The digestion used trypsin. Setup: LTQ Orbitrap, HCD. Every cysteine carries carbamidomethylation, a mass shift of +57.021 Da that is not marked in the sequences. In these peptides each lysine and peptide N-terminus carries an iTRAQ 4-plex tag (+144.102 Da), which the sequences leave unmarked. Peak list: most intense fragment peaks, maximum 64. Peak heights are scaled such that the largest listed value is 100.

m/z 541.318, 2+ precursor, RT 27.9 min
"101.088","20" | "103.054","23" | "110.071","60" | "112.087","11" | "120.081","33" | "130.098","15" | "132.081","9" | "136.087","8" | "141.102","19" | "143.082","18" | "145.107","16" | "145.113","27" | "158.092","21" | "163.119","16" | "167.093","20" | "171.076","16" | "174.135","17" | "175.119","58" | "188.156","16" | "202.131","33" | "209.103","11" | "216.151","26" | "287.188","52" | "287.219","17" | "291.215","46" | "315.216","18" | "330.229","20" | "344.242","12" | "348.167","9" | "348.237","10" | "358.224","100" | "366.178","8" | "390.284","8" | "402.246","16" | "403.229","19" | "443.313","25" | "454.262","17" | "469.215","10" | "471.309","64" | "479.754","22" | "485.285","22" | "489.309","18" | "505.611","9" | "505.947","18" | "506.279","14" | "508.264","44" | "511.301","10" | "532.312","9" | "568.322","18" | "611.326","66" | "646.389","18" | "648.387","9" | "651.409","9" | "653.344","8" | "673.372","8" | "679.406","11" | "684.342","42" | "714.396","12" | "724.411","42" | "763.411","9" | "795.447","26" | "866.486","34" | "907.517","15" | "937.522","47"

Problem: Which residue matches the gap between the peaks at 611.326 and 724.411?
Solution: Gap of 113.085 observed, consistent with residue mass 113.084 for leucine or isoleucine (L/I).

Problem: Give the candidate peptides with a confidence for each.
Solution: AAALAHLDR, secure, 99%

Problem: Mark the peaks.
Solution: 110.07 = imm H, 112.09 = imm R-NH3, 143.08 = internal AA, 158.09 = y1-NH3, 175.12 = y1, 209.10 = internal AH, 287.19 = b2, 330.23 = a3, 358.22 = b3, 366.18 = internal HLD, 403.23 = y3, 443.31 = a4, 454.26 = b8²⁺, 471.31 = b4, 532.31 = precursor-H2O²⁺, 611.33 = y5, 651.41 = a6, 679.41 = b6, 724.41 = y6, 795.45 = y7, 866.49 = y8, 907.52 = b8

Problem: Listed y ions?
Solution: y1, y3, y5, y6, y7 and y8.

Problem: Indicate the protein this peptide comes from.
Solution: Amine oxidase [copper-containing] 2 (AOC2, O75106), residues 103 to 111 (shared; other genes: 1).

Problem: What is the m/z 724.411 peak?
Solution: m/z 724.411 is due to y6, that is, the last 6 residues (LAHLDR), charge 1+.

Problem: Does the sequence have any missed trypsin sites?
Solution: There are none.